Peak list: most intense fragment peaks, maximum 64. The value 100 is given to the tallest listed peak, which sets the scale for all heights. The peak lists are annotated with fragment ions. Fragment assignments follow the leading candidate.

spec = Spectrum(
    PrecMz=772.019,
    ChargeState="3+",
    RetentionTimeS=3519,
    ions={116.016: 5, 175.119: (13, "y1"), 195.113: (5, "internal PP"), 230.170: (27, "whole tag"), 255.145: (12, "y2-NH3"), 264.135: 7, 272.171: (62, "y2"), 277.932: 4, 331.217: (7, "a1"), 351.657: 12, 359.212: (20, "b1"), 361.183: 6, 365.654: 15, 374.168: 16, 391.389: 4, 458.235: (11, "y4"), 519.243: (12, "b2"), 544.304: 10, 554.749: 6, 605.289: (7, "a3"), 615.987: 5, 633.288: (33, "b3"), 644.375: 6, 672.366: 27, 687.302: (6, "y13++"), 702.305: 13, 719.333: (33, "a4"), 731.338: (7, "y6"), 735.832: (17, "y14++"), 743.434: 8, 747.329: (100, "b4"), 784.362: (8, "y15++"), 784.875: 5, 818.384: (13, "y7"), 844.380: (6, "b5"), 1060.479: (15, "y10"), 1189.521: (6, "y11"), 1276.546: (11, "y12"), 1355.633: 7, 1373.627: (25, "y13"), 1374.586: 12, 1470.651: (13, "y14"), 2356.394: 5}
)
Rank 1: [TMT6plex]-EC[Carbamidomethyl]NNPPPSEGGQSC[Carbamidomethyl]IGEPR
Estimated confidence: confident, 99%
Explained intensity: 73%; Stretches of unproven order: G10-Q12, C14-I15, G16-E17

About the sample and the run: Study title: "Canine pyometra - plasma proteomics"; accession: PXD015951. organism=Canis lupus familiaris. Conditions of this sample: material: blood plasma. Cleaved with trypsin. Data acquired on Q Exactive Plus.